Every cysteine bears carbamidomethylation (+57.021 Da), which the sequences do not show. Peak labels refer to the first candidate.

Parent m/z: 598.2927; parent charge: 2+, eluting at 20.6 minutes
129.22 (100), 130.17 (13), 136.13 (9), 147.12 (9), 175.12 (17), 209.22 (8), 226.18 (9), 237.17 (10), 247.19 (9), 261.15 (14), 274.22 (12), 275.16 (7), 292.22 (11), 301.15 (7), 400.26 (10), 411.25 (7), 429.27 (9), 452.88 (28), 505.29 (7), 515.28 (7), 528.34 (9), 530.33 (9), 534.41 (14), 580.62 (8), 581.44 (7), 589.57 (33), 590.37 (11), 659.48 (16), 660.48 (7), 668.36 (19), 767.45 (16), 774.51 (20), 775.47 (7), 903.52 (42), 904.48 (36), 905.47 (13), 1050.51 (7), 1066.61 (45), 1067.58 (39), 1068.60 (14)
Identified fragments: 147.12 -> y1, 261.15 -> y2, 505.29 -> y4, 668.36 -> y5, 767.45 -> y6, 904.48 -> y7, 452.88 -> y7^2, 1067.58 -> y8, 534.41 -> y8^2, 292.22 -> b2, 429.27 -> b3, 528.34 -> b4, 129.22 -> y1-18, 1050.51 -> y8-17, 274.22 -> b2-18, 411.25 -> b3-18, 589.57 -> precursor-18^2, 136.13 -> Y immonium, 905.47 -> y7 isotope, 1068.60 -> y8 isotope
Best match: KYHVYDENK
How sure: 99%
Modifications: none
Theoretical neutral mass: 1194.5669 Da
Intensity explained: 60%
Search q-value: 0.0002
Protein match: Mitochondrial intermediate peptidase, putative (Tb10.6k15.0490, Q389Z4)
Organism: Trypanosoma brucei
Neutral mass: 1194.571 Da

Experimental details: The sample was sourced from Trypanosoma brucei. The sample: strain: procyclic form 29-13; material: mitochondrial extract; extract: streptavidin pulldown of biotinylated proteins; genotype: RESC6-TurboID, RESC14 RNAi. The digesting enzyme was trypsin. Tandem mass spectra were obtained on Orbitrap Fusion Lumos by means of HCD fragmentation. Low-resolution MS/MS; allow 0.5 m/z on fragment masses.